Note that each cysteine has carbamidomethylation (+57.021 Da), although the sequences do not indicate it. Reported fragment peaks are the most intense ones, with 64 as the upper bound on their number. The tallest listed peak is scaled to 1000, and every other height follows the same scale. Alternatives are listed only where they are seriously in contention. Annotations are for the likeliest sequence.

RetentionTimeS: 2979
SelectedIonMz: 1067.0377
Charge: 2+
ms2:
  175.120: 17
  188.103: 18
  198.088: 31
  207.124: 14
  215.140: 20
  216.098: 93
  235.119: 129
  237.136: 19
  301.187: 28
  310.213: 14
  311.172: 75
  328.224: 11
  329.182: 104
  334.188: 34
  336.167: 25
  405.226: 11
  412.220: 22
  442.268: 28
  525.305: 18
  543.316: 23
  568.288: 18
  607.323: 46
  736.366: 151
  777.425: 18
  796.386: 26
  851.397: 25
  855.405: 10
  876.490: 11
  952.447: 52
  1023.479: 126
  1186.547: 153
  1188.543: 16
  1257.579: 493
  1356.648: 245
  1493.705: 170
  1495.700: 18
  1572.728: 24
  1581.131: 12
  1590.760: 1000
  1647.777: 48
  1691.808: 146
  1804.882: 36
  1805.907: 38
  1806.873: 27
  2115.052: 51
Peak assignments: y1 = 175.120, y5 = 607.323, y6 = 736.366, y7 = 851.397, y8 = 952.447, y9 = 1023.479, y10 = 1186.547, y11 = 1257.579, y12 = 1356.648, y13 = 1493.705, y14 = 1590.760, y15 = 1691.808, y16 = 1804.882, b2 = 216.098, b3 = 329.182, b4 = 442.268, b5 = 543.316, b7 = 777.425, b8 = 876.490, b2-18 = 198.088, b3-18 = 311.172, b5-18 = 525.305, a2 = 188.103, a3 = 301.187, internal PH-28 = 207.124, internal TI = 215.140, internal PH = 235.119, internal HV = 237.136, internal TIL-18 = 310.213, internal TIL = 328.224, internal PHV = 334.188, internal TPH = 336.167, internal PHVA = 405.226, internal PHVAY = 568.288
Candidate: NTILTPHVAYATDESMITR - confident, 99%
Mods: none; Formula: C92H149N25O31S; Calculated mass: 2132.0572 Da; Share of listed intensity explained: 92%; Bonds covered: 14 of 18; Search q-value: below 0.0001; Measured neutral mass: 2132.061 Da

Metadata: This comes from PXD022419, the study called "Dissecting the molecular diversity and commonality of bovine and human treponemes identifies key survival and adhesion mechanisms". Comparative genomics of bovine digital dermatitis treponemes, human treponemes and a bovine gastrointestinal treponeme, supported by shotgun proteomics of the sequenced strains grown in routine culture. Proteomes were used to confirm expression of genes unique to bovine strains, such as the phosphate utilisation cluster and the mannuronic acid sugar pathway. Conditions of this sample: organism: Treponema phagedenis; material: cell pellet. Peptides were generated by digestion with trypsin. Run on Q Exactive.